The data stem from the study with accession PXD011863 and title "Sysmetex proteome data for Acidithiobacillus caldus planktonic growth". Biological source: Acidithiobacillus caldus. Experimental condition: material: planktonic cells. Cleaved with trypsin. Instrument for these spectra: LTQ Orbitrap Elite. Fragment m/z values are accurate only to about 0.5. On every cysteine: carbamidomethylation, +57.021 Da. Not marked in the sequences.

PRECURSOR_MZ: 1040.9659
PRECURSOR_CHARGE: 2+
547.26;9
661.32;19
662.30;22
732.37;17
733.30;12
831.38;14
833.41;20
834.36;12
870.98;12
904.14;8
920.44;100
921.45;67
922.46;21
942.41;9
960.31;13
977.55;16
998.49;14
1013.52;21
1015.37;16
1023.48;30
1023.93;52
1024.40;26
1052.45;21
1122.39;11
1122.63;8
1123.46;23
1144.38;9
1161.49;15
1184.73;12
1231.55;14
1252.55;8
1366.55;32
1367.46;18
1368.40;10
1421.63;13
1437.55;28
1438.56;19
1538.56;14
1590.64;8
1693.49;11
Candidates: {"ANAAQSTADQ[+0.9840]AMSTANSANQK": "60%", "ANAAQSTADQAMSTAN[+0.9840]SANQK": "10%"}
Too few site-determining ions to place the modification firmly.
Neutral mass: 2079.917 Da
Fragment annotation, taking the likeliest candidate:
547.26: y5
661.32: y6
732.37: y7
833.41: y8
834.36: y8 M+1
904.14: y18-H2O^2
920.44: y9
921.45: y9 M+1
942.41: b10-NH3
1122.39: y11
1144.38: b12-NH3
1161.49: b12
1231.55: b13-NH3
1366.55: y13
1367.46: y13 M+1
1437.55: y14
1438.56: y14 M+1
1538.56: y15